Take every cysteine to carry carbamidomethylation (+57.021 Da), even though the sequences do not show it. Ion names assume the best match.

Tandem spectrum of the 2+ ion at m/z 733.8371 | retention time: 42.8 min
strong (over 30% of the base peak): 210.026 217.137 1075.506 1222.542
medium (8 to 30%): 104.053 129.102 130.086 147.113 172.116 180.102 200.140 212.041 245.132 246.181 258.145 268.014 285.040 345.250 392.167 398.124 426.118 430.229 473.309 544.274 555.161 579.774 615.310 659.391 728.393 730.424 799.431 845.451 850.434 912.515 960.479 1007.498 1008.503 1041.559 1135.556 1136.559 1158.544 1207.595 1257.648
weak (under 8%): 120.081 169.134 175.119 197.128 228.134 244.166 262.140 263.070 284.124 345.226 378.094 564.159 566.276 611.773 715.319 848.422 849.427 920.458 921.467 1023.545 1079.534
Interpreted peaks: y1 +K = 147.113, y2 +V = 246.181, y3 +V = 345.250, y4 +Q = 473.309, y5 +W = 659.391, y6 +A = 730.424, y7 +D = 845.451, y8 +D = 960.479, y9 +D = 1075.506, y10 +M(+15.99) = 1222.542, y10++ = 611.773, b2 +MI = 245.132, b3 +M(+15.99) = 392.167, y1-H2O = 129.102, y1-NH3 = 130.086, y10-CH4SO = 1158.544, y10-CH4SO++ = 579.774, a2 = 217.137, internal M(+15.99)DD = 378.094, imm M = 104.053
Candidates, best first: {"MIM(+15.99)DDDAWQVVK": 0.99}
Monoisotopic mass: 1465.6581 Da; Error: +1.0 ppm; Backbone bonds with an ion: 10 of 11; Protein match: Transcription termination/antitermination protein NusG (nusG, P36265); Taxon: Synechocystis sp.

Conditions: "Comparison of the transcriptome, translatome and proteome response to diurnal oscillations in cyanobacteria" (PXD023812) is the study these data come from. Sample species: Synechocystis sp. PCC 6803 substr. GT-I. The sample: strain: PCC 6803 substrain GT-I; material: cells; medium: BG-11; setting: turbidostat photobioreactor, artificial day-night light regime, 7% CO2. The digesting enzyme was trypsin. Note that the data were acquired on Q Exactive HF with HCD fragmentation.